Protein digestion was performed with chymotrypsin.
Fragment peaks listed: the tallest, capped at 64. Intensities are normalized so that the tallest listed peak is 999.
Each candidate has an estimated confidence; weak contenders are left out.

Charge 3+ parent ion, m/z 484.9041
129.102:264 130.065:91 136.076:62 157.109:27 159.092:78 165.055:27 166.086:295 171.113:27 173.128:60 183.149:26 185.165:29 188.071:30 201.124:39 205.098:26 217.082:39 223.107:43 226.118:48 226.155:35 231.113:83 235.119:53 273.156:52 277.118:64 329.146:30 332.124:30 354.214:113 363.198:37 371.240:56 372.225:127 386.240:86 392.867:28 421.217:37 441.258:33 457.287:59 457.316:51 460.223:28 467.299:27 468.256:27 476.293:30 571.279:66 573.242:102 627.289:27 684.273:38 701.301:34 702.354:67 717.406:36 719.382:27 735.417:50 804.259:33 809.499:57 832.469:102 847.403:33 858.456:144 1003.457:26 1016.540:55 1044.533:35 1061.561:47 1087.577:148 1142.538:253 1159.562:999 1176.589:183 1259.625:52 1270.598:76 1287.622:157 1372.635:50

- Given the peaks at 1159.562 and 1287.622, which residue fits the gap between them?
  With a residue mass of 128.059, glutamine (Q) matches the gap of 128.060.

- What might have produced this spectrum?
  1. RKSSQDRWDQF	99%

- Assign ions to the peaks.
  159.092	imm(W)
166.086	y1
277.118	y2-NH3
421.217	b7-NH3^2
441.258	b4-H2O
571.279	b9-H2O^2
573.242	internal DRWD
702.354	b6
858.456	b7
1016.540	a8
1044.533	b8
1142.538	b9-NH3
1159.562	b9
1259.625	a10
1270.598	b10-NH3
1287.622	b10

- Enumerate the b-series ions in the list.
  b6, b7, b8, b9 and b10.

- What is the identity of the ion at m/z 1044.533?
  Ion: b8. m/z: 1044.533. Corresponds to the first 8 residues (RKSSQDRW), charge 1+.